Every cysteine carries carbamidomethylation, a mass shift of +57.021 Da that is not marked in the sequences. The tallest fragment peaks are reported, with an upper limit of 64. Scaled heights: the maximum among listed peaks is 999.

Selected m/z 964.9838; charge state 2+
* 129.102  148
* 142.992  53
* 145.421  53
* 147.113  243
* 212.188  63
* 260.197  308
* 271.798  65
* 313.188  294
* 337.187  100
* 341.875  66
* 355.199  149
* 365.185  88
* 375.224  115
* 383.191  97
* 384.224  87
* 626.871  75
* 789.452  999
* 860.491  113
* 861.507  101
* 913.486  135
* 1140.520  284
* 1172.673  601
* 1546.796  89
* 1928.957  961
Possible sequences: {"[-17.0265]-QATVGDSDPSKAPGFLDLK": "fairly high, 90%"}
Calculated mass: 1927.9527 Da; Precursor mass error: +0.2 ppm; Matched intensity: 85%; Bond coverage: 7 of 18; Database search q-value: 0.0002; Residues the ladder does not order: Q1-V4, G5-D8, P9-K11, P13-L16
Fragment matches: y1 (147.11), y2 (260.20), y3 (375.22), y7 (789.45), y8 (860.49), y11 (1172.67), b4 (383.19), b12 (1140.52), y1-H2O (129.10), b4-H2O (365.19), a4 (355.20), prec (1928.96), internal-PSK (313.19), internal-PSKA (384.22)

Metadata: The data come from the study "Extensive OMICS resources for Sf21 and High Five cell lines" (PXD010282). The study's record names Spodoptera frugiperda and Trichoplusia ni. The sample: strain: High Five; material: cells; extract: tryptic peptides, high pH reversed-phase prefractionated; method: MaxQuant Andromeda peak list, HCD FTMS. The protease used was trypsin. These are deconvoluted peaks, so an ion of higher charge, the precursor included, can appear at its 1+ m/z.